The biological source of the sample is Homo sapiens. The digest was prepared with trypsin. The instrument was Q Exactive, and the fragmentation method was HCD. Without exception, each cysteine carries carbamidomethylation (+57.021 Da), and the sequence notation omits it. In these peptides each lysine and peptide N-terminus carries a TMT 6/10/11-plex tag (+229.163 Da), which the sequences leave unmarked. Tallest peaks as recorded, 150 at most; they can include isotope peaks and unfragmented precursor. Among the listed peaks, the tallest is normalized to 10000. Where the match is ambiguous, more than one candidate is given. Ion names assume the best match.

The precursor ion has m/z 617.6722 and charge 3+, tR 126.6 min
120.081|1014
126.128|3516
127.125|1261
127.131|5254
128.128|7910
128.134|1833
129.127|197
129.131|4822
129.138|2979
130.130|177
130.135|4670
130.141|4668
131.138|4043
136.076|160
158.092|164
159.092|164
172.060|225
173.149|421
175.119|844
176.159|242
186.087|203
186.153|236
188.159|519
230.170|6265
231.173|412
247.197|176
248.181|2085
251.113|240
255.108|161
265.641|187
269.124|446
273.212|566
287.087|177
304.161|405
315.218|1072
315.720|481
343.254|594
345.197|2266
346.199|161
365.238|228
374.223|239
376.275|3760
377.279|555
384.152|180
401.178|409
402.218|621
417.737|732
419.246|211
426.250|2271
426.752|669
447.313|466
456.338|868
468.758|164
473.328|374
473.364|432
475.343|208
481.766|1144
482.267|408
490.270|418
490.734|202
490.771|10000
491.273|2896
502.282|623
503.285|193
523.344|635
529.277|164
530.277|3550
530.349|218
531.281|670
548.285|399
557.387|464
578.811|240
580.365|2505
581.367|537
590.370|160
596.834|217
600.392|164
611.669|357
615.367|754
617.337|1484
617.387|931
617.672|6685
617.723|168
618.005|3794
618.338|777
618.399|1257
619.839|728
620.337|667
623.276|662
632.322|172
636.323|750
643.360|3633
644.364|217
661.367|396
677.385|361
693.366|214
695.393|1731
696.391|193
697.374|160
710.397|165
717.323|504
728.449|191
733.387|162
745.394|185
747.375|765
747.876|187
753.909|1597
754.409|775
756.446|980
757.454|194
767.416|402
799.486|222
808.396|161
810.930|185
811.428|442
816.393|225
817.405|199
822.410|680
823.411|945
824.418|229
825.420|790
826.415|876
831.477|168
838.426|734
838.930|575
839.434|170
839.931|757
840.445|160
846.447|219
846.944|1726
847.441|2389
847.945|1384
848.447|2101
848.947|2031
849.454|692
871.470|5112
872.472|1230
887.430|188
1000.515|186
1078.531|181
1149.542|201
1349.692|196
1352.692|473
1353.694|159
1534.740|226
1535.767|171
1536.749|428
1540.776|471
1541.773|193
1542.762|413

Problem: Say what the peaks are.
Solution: y1 +K (376.28), y2 +F (523.34), y3 +G (580.37), y4 +D (695.39), y5(2+) +R (426.25), y6(2+) +E (490.77), y7(2+) +D (548.29), y9(2+) +LI (661.37), y11(2+) +GQ (753.91), b1 +D (345.20), b2 +G (402.22), b3 +Q (530.28), b4 +L (643.36), b5 +I (756.45), b6 +D (871.47), b7 +E (1000.52), b8(2+) +R (578.81), b9(2+) +D (636.32), y4-H2O (677.39), y5-NH3(2+) (417.74), y6-H2O(2+) (481.77), y7-NH3 (1078.53), y11-NH3(2+) (745.39), a2 (374.22), a3 (502.28), a4 (615.37), a5 (728.45), p-H2O(3+) (611.67), p(3+) (617.67), GQ-CO internal (158.09), GQ internal (186.09), DER internal (401.18), Imm-F (120.08), cleaved tag (230.17), reporter ion (126.13), reporter ion (127.13), reporter ion (127.13), reporter ion (128.13), reporter ion (128.13), reporter ion (129.13), reporter ion (129.13), reporter ion (129.14), reporter ion (130.13), reporter ion (130.14), reporter ion (130.14), reporter ion (131.14), cleaved tag 13C (231.17), b1 13C (346.20), y1 13C (377.28), y5(2+) 13C (426.75), y6-H2O(2+) 13C (482.27), y6(2+) 13C (491.27), a3 13C (503.29), b3 13C (531.28), y3 13C (581.37), p(3+) 13C (618.01), p(3+) 13C2 (618.34), b4 13C (644.36), y4 13C (696.39), y11(2+) 13C (754.41), b5 13C (757.45), b6 13C (872.47)

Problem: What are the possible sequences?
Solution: DGQLIDERDGFK
Confidence in the match: 99%

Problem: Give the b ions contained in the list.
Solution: b1, b2, b3, b4, b5, b6, b7, b8 and b9.

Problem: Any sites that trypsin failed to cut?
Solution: missed=1; after R8.